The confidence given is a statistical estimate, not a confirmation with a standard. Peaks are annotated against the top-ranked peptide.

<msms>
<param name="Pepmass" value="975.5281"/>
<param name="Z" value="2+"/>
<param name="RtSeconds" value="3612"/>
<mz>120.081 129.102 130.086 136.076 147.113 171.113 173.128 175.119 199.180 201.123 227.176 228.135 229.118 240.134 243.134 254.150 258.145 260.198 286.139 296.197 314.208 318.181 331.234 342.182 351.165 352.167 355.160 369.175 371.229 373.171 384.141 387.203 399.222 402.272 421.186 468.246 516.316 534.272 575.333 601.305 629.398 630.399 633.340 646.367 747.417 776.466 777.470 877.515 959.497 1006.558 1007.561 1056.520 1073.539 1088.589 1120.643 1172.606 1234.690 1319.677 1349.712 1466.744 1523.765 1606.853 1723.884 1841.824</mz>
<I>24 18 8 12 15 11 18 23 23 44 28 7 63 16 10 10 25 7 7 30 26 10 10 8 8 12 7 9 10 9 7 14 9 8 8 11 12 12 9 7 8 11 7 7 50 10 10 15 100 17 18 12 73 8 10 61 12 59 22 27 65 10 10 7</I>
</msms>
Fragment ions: 175.119 (y1), 575.333 (y4), 646.367 (y5), 747.417 (y6), 959.497 (y8), 1073.539 (y9), 1172.606 (y10), 1319.677 (y11), 1466.744 (y12), 1523.765 (y13), 1723.884 (y15), 227.176 (b2), 314.208 (b3), 877.515 (b8), 1056.520 (y9-NH3), 296.197 (b3-H2O), 199.180 (a2), 171.113 (int IG), 173.128 (int LS-CO), 201.123 (int LS), 240.134 (int SIG-H2O), 258.145 (int SIG), 318.181 (int IGF), 352.167 (int GFF), 371.229 (int LSIG), 120.081 (F immonium)
Rank 1: LLSIGFFVNPDTATLWR, probability 0.99
Mods: none
Monoisotopic mass: 1949.0411 Da
Precursor mass error: +0.3 ppm
Intensity explained: 64%
Backbone bonds with an ion: 12 of 16
Observed mass: 1949.042 Da
Stretches of unproven order: P10-D11, T14-W16

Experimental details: The sample was prepared from Prevotella intermedia ATCC 25611 = DSM 20706. Sample details: strain: ATCC 25611; medium: brain-heart infusion and tryptic soy broth with hemin, vitamin K and cysteine; time: 24 h growth. The protease here was trypsin. Source instrument: Orbitrap Fusion Lumos.